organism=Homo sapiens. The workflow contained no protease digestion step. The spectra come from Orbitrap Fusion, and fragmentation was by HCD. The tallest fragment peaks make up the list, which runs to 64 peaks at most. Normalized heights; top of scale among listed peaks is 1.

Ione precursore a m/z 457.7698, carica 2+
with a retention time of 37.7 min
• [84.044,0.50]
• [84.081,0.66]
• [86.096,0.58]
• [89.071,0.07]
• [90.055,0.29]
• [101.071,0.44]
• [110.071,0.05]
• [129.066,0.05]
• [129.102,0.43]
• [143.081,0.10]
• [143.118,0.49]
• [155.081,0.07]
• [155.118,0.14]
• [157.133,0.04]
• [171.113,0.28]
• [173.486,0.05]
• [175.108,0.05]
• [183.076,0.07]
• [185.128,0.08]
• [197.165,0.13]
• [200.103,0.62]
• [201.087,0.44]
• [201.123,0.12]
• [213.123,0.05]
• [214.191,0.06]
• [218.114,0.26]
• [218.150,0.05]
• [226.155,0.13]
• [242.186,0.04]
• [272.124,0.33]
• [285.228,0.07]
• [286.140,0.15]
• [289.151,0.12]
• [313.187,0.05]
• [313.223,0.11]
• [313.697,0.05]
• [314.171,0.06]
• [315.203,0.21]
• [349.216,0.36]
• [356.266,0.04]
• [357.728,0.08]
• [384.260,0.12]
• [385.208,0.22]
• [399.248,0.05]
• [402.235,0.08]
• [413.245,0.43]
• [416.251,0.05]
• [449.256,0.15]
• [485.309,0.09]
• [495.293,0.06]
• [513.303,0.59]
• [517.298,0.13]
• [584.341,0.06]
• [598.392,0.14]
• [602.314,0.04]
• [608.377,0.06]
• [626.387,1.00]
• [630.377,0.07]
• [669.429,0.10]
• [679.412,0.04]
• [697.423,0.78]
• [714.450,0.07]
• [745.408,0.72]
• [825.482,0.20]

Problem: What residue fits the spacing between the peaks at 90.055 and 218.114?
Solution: The spacing of 128.059 matches glutamine (Q), whose residue mass is 128.059.

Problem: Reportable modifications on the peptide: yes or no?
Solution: None to report.

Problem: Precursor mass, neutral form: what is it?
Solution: With 1.00728 as the proton mass, (m/z − 1.00728) × 2 = 913.525 Da.

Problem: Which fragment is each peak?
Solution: imm(E-H2O) = 84.044 | imm(K-NH3) = 84.081 | imm(L/I) = 86.096 | y1 = 90.055 | imm(Q) = 101.071 | int AA = 143.081 | int IA-CO = 157.133 | int IA = 185.128 | y2-H2O = 200.103 | y2-NH3 = 201.087 | a2 = 214.191 | y2 = 218.114 | b2 = 242.186 | y3-NH3 = 272.124 | a3 = 285.228 | y3 = 289.151 | int IAQ = 313.187 | b3 = 313.223 | b6 2+ = 313.697 | int AEI = 314.171 | b7 2+ = 349.216 | a4 = 356.266 | b4 = 384.260 | y4-NH3 = 385.208 | y4 = 402.235 | b8 2+ = 413.245 | parent-NH3 2+ = 449.256 | a5 = 485.309 | b5-H2O = 495.293 | b5 = 513.303 | a6 = 598.392 | y6 = 602.314 | b6-H2O = 608.377 | b6 = 626.387 | a7 = 669.429 | b7-H2O = 679.412 | b7 = 697.423 | b8 = 825.482

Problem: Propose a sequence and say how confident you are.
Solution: KIAAEIAQA
Confidence: 0.99
Probably mixed in: AVDITTPKA/2 at m/z 458.26, with b2 = 171.113 | y2 = 218.150 | b3 = 286.140 | y3 = 315.203 | y4 = 416.251 | y5 = 517.298 | y6 = 630.377 | y7 = 745.408